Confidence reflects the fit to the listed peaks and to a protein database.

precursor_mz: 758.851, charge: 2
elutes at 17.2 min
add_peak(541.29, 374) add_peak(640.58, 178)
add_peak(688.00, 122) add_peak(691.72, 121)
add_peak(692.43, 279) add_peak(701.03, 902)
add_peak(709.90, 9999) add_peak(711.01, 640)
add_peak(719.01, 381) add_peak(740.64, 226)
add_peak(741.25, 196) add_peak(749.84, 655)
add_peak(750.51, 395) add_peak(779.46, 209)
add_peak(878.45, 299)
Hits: {"[+229.1629]-QNS[+79.9663]VSSNTSQR": 0.90}
Modifications: a TMT 6/10/11-plex tag on the N-terminus and phosphorylation on S3
Chemical formula: C53[13C]4H99N19[15N]O26P
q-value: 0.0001
Organism: Mus musculus
Neutral mass: 1515.687 Da
Residues the ladder does not order: Q1-S3, S6-R11
Fragment annotation:
692.43	y6
779.46	y7
878.45	y8
541.29	b3-H3PO4
640.58	b4-H3PO4
709.90	p-H3PO4++
749.84	p-H2O++

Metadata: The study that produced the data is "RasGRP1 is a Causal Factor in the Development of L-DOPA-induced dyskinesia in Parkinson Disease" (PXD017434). Source species: Mus musculus. Sample conditions: material: striatum; treatment: L-DOPA; extract: phosphopeptide enrichment (Fe-NTA). The proteins had been digested by trypsin. Instrument and fragmentation method: Orbitrap Fusion, CID. MS2 resolution: low (0.5 m/z tolerance).